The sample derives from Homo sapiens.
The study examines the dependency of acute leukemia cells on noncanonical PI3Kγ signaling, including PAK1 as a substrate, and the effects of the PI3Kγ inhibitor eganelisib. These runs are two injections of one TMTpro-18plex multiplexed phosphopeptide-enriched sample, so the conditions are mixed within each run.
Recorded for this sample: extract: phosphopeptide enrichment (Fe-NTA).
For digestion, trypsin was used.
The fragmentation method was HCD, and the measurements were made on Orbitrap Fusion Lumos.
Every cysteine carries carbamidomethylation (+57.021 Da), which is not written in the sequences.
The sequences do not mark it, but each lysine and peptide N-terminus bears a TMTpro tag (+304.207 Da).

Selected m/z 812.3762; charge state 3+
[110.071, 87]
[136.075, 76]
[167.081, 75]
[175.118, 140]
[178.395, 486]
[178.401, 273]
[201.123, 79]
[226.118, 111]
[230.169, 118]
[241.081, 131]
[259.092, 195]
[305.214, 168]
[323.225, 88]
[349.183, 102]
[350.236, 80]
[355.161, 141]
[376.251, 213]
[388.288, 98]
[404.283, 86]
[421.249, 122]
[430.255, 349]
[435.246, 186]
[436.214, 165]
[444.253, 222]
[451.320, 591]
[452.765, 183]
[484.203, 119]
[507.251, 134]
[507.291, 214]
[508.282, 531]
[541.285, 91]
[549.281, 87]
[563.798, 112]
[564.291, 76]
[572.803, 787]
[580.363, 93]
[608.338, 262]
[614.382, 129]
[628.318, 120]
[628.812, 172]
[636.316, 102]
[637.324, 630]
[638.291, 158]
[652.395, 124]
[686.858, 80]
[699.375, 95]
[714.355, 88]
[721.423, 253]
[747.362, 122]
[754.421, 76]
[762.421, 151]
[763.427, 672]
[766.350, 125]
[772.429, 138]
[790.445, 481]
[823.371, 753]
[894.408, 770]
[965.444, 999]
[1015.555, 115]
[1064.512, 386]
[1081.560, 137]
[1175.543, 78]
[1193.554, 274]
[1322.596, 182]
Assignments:
- y10+, 965.44
- y9+, 894.41
- y8+, 823.37
- b5-H3PO4+, 790.45
- y11+, 1064.51
- y12+, 1193.55
- b3+, 608.34
- b4+, 721.42
- b2+, 507.29
- b1+, 376.25
- int. EE, 259.09
- y13+, 1322.60
- whole tag, 305.21
- y4+, 436.21
- y6+, 638.29
- int. PQE, 355.16
- y1+, 175.12
- y5+, 507.25
- int. EE-H2O, 241.08
- y7+, 766.35
- int. PQEE, 484.20
- b7-H3PO4+, 1015.56
- int. PQ, 226.12
- y3+, 349.18
- y12-H2O+, 1175.54
Rank 1: AMTLS(ph)PQEEVAAGQMASSSR - 90%
Mods: phosphorylation on S5
Formula: C90[13C]7H165N26[15N]2O38PS2
Mass error: -5.2 ppm
Bond coverage: 16 of 19
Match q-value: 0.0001
Species: Homo sapiens
Observed mass: 2434.107 Da
Order not shown by the fragments: S5-Q7